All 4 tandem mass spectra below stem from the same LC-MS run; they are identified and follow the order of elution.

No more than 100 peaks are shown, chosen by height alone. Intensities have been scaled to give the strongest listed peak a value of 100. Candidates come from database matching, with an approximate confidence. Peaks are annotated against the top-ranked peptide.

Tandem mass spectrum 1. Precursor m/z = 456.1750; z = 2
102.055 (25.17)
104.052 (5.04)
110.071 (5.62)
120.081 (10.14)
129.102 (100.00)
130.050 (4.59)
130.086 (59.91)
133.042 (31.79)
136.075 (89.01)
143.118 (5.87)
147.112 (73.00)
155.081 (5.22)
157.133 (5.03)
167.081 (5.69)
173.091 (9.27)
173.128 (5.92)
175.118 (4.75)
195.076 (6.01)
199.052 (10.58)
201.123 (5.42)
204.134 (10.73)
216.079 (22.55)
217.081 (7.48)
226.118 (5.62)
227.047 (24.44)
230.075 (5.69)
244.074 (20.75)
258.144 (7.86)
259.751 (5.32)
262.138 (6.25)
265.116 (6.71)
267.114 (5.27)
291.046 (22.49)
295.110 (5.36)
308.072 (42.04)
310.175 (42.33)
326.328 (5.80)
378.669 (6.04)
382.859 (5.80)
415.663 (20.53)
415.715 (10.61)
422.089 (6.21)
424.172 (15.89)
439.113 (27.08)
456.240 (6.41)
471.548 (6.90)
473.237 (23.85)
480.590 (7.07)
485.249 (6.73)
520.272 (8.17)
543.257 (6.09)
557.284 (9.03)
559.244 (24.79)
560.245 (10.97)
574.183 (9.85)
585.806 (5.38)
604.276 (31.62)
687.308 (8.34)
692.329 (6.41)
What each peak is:
* 147.112 = y_1 +K
* 310.175 = y_2 +Y
* 473.237 = y_3 +Y
* 604.276 = y_4 +M
* 308.072 = b_2 +C[Carbamidomethyl]M[Oxidation]
* 439.113 = b_3 +M
* 129.102 = y_1-18
* 130.086 = y_1-17
* 244.074 = b_2-64
* 133.042 = a_1
* 267.114 = internal MY-28
* 295.110 = internal MY
* 104.052 = M immonium
* 136.075 = Y immonium
Candidate sequences:
1. C[Carbamidomethyl]M[Oxidation]MYYK, probability 95%
Calculated mass: 910.3387 Da; Error: -3.6 ppm; Species: Homo sapiens

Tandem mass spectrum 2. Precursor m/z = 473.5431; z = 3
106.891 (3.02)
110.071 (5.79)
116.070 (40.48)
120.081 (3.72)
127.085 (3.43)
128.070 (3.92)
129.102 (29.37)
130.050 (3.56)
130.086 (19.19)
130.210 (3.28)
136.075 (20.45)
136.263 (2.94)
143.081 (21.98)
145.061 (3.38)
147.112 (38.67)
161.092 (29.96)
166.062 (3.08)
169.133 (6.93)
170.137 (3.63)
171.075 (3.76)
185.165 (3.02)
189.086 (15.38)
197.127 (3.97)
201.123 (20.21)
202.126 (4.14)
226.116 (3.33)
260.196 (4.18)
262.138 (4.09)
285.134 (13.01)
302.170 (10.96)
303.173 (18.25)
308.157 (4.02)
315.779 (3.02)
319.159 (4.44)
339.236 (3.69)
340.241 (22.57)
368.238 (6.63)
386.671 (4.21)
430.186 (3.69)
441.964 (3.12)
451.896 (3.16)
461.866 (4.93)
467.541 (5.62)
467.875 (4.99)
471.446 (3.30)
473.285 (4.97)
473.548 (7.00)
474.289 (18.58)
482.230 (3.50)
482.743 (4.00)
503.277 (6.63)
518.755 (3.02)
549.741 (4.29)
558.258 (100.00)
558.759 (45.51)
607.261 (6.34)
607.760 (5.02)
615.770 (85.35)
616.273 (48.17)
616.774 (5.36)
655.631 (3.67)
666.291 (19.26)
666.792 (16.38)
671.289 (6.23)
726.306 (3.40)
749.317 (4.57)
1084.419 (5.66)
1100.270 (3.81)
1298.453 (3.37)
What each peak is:
* 147.112 = y_1 +K
* 262.138 = y_2 +D
* 319.159 = y_3 +G
* 558.258 = y_9^2+
* 615.770 = y_10^2+ +N[Deamidated]
* 666.291 = y_11^2+ +T
* 189.086 = b_2 +ST
* 129.102 = y_1-18
* 130.086 = y_1-17
* 549.741 = y_9-17^2+
* 607.261 = y_10-17^2+
* 171.075 = b_2-18
* 161.092 = a_2
* 467.541 = precursor-18^3+
* 120.081 = F immonium
* 136.075 = Y immonium
* 467.875 = precursor-18^3+ 13C
* 558.759 = y_9^2+ 13C
* 607.760 = y_10-17^2+ 13C
* 616.273 = y_10^2+ 13C
* 616.774 = y_10^2+ 13C2
* 666.792 = y_11^2+ 13C
Candidate sequences:
1. STN[Deamidated]SRFENYGDK, probability 95%
Calculated mass: 1417.6110 Da; Error: -2.5 ppm; Species: Homo sapiens

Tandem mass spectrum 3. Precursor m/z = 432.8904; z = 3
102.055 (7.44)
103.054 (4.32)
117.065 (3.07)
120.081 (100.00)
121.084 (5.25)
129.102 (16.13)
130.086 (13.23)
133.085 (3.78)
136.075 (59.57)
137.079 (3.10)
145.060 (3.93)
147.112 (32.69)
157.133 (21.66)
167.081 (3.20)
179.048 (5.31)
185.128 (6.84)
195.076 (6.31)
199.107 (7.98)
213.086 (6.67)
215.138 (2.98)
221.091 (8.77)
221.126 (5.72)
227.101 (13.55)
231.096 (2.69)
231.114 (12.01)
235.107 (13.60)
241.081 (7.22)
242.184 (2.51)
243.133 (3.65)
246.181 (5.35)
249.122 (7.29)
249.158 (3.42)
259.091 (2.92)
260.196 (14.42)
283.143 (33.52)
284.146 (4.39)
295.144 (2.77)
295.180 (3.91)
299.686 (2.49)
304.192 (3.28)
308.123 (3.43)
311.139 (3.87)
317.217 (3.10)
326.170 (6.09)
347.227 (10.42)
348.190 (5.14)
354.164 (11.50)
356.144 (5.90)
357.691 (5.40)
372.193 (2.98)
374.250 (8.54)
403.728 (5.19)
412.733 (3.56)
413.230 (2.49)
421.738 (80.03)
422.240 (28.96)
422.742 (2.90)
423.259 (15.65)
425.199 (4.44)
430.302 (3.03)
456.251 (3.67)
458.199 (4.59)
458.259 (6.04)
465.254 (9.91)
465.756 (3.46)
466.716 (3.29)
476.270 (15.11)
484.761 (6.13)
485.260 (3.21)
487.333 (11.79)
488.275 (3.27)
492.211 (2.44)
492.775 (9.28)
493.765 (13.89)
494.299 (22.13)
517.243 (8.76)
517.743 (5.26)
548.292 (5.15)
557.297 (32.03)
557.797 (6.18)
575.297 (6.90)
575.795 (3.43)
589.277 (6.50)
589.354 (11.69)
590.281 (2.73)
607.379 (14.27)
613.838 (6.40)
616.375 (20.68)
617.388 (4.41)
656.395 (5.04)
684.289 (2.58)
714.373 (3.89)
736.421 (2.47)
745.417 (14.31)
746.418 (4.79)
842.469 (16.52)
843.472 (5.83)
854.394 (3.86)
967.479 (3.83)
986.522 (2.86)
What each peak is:
* 147.112 = y_1 +K
* 374.250 = y_3 +AR
* 487.333 = y_4 +L
* 616.375 = y_5 +E
* 745.417 = y_6 +E
* 842.469 = y_7 +P
* 421.738 = y_7^2+
* 465.254 = y_8^2+ +S
* 986.522 = y_9 +G
* 493.765 = y_9^2+
* 575.297 = y_10^2+ +Y
* 311.139 = b_2 +FY
* 129.102 = y_1-18
* 130.086 = y_1-17
* 299.686 = y_5-18^2+
* 412.733 = y_7-18^2+
* 456.251 = y_8-18^2+
* 484.761 = y_9-18^2+
* 283.143 = a_2
* 117.065 = internal GS-28
* 145.060 = internal GS
* 157.133 = internal LA-28
* 185.128 = internal LA
* 199.107 = internal PE-28
* 215.138 = internal EL-28
* 221.091 = internal YG
* 227.101 = internal PE
* 231.096 = internal EE-28
* 241.081 = internal EE-18
* 243.133 = internal EL
* 259.091 = internal EE
* 308.123 = internal YGS
* 356.144 = internal PEE
* 102.055 = E immonium
* 120.081 = F immonium
* 136.075 = Y immonium
* 121.084 = F immonium 13C
* 137.079 = Y immonium 13C
* 284.146 = a_2 13C
* 413.230 = y_7-18^2+ 13C
* 422.240 = y_7^2+ 13C
* 422.742 = y_7^2+ 13C2
* 465.756 = y_8^2+ 13C
* 485.260 = y_9-18^2+ 13C
* 575.795 = y_10^2+ 13C
* 746.418 = y_6 13C
* 843.472 = y_7 13C
Candidate sequences:
1. FYGSPEELARK, probability 99%
Calculated mass: 1295.6510 Da; Error: -1.3 ppm; Species: Homo sapiens

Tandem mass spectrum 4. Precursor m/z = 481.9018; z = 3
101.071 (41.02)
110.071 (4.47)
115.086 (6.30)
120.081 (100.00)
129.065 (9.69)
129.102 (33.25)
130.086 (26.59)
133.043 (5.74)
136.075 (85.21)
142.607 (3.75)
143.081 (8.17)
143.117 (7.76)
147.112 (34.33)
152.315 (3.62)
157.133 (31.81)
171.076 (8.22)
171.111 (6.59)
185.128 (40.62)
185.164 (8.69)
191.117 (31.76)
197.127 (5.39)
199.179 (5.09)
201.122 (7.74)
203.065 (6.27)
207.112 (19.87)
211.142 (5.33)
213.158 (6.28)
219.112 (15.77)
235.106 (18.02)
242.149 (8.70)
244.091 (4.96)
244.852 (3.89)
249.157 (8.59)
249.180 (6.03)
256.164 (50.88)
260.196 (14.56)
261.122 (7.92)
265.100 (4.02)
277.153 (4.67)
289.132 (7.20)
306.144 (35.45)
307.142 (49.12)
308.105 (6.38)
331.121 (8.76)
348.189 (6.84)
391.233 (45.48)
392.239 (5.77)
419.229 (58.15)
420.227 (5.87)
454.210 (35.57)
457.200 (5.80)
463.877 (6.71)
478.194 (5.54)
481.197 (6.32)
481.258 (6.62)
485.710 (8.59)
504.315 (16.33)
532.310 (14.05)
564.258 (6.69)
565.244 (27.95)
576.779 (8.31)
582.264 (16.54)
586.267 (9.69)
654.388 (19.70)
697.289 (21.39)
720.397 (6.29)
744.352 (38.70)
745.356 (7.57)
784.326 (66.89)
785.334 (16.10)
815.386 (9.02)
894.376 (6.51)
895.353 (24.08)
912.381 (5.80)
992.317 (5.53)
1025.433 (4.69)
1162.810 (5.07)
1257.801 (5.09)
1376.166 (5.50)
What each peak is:
* 147.112 = y_1 +K
* 307.142 = y_2 +C[Carbamidomethyl]
* 454.210 = y_3 +F
* 582.264 = y_4 +Q
* 697.289 = y_5 +D
* 784.326 = y_6 +S
* 912.381 = y_7 +Q
* 185.128 = b_2 +IA
* 256.164 = b_3 +A
* 419.229 = b_4 +Y
* 532.310 = b_5 +L
* 129.102 = y_1-18
* 130.086 = y_1-17
* 289.132 = y_2-18
* 564.258 = y_4-18
* 565.244 = y_4-17
* 894.376 = y_7-18
* 895.353 = y_7-17
* 157.133 = a_2
* 391.233 = a_4
* 504.315 = a_5
* 115.086 = internal AA-28
* 143.081 = internal AA
* 203.065 = internal SD
* 207.112 = internal AY-28
* 235.106 = internal AY
* 242.149 = internal LQ
* 244.091 = internal DQ
* 249.157 = internal YL-28
* 277.153 = internal YL
* 306.144 = internal AAY
* 308.105 = internal FC[Carbamidomethyl]
* 331.121 = internal QSD
* 348.189 = internal AYL
* 478.194 = internal SDQF
* 101.071 = Q immonium
* 120.081 = F immonium
* 133.043 = C(cam) immonium
* 136.075 = Y immonium
* 392.239 = a_4 13C
* 785.334 = y_6 13C
Candidate sequences:
1. IAAYLQSDQFC[Carbamidomethyl]K, probability 99%
Calculated mass: 1442.6864 Da; Error: -2.0 ppm; Species: Homo sapiens

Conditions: The material is from Homo sapiens. enzyme=trypsin. Precursor fragmentation: HCD.